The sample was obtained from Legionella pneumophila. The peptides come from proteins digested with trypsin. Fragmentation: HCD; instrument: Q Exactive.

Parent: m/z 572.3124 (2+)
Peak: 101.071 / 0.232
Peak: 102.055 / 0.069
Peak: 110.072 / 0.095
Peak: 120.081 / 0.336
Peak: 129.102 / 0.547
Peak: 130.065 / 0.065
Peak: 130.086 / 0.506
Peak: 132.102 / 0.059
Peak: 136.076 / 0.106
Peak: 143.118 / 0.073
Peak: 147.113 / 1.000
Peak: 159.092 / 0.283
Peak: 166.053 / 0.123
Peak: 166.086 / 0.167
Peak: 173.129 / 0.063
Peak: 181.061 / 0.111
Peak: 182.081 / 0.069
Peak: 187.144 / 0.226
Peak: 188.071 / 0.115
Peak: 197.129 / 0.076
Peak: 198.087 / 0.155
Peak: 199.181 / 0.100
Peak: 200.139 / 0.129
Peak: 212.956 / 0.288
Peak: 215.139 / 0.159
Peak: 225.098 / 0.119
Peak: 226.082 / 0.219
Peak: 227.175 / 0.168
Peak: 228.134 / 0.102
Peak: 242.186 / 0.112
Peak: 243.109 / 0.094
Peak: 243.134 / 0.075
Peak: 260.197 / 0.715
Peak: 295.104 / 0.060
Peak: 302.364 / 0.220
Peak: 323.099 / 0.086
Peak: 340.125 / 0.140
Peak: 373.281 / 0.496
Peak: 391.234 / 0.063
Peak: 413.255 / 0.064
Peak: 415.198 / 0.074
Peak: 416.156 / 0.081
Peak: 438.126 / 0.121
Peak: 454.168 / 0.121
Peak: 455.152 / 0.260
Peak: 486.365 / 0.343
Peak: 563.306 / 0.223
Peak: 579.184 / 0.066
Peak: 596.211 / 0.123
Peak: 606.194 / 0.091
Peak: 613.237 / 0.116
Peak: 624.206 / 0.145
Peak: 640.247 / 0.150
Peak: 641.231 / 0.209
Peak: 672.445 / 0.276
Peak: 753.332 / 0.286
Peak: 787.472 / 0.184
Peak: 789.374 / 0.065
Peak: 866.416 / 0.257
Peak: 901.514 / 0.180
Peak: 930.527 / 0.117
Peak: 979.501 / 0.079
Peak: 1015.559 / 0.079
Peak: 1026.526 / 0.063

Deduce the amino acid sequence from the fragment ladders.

From precursor m/z 572.3124 and charge 2+, the neutral mass comes to 1142.610 Da.

y fragments, read from the C-terminus, starting with one water and one proton (19.018):
y1 147.113: +128.095 = K
y2 260.197: +113.084 = L/I
y3 373.281: +113.084 = L/I
y4 486.365: +113.084 = L/I
y5 672.445: +186.080 = W
y6 787.472: +115.027 = D
y7 901.514: +114.042 = N
y8 1015.559: +114.045 = N
Beyond the last y ion, up to the whole peptide (MH+): 128.06 = Q

This spectrum was matched to QNNDWLLLK, which has a computed mass of 1142.608 Da. The steps do not tell L from I, so the letters chosen there are not shown by the ladders.

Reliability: 99%
Peaks accounted for:
147.113  y1+
260.197  y2+
373.281  y3+
486.365  y4+
672.445  y5+
787.472  y6+
901.514  y7+
1015.559  y8+
243.109  b2+
129.102  y1-H2O+
130.086  y1-NH3+
242.186  y2-H2O+
225.098  b2-H2O+
226.082  b2-NH3+
340.125  b3-NH3+
454.168  b4-H2O+
455.152  b4-NH3+
640.247  b5-H2O+
641.231  b5-NH3+
753.332  b6-H2O+
866.416  b7-H2O+
979.501  b8-H2O+
101.071  a1+
563.306  precursor-H2O++
199.181  internal LL-CO
227.175  internal LL
413.255  internal WLL
415.198  internal DWL
416.156  internal NDW
159.092  immonium W